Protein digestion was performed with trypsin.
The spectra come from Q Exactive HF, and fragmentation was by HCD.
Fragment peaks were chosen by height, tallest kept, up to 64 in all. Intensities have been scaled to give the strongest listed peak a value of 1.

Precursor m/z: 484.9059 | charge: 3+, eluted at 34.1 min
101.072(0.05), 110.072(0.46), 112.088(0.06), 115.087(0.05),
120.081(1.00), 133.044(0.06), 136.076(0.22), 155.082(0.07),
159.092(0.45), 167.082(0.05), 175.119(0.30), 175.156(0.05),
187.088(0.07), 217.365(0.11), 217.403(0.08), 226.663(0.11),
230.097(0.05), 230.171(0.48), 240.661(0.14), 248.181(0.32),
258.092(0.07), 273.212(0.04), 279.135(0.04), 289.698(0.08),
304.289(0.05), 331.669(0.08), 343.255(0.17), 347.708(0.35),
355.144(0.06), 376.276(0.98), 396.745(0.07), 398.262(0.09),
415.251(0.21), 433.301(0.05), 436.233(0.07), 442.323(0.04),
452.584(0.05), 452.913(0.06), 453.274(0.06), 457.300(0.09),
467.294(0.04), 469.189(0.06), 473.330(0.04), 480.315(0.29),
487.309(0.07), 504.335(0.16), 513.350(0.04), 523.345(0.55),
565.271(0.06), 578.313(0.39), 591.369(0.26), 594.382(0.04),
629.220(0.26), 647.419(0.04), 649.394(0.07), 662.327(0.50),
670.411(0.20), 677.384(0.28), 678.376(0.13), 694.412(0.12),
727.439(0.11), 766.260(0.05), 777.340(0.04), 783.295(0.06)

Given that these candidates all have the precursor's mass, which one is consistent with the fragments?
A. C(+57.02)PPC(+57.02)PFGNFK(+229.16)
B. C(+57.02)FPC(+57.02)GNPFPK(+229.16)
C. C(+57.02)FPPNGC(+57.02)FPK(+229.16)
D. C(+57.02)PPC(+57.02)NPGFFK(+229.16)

D fits best.

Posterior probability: 0.99
Assigned peaks: {"120.08": "imm(F)", "133.04": "a1", "230.10": "a2", "230.17": "whole tag", "258.09": "b2", "355.14": "b3", "376.28": "y1", "469.19": "internal-PPC(+57.02)N", "523.35": "y2", "629.22": "b5", "670.41": "y3", "727.44": "y4", "766.26": "b7-NH3", "783.30": "b7"}